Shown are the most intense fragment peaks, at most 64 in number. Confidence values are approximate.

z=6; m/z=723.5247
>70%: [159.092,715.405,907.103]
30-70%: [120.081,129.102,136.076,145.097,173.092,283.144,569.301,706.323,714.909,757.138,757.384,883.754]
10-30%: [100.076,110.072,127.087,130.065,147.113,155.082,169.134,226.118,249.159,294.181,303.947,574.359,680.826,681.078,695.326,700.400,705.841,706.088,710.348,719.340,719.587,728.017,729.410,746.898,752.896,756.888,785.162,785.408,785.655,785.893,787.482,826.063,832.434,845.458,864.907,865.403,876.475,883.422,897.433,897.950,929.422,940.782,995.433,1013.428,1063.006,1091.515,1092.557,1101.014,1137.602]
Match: EQVHEDQFWLSFEGRPMEDKELLGEYGLKPQC(cam)TVIK
Probability correct: 60%
Also possible: none close
Measured neutral mass: 4335.105 Da
Peaks accounted for:
110.072	imm H
120.081	imm F
129.102	y1-H2O
136.076	imm Y
147.113	y1
159.092	imm W
706.323	b17^3
746.898	y13^2
845.458	y7
995.433	b8-H2O
1013.428	b8

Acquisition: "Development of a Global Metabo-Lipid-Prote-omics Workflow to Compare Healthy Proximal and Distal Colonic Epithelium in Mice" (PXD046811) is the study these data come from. Source species: Mus musculus. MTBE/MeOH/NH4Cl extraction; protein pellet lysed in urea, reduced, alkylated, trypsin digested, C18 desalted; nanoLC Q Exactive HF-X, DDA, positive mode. Cleaved with trypsin. Instrument = Q Exactive HF-X; fragmentation = HCD.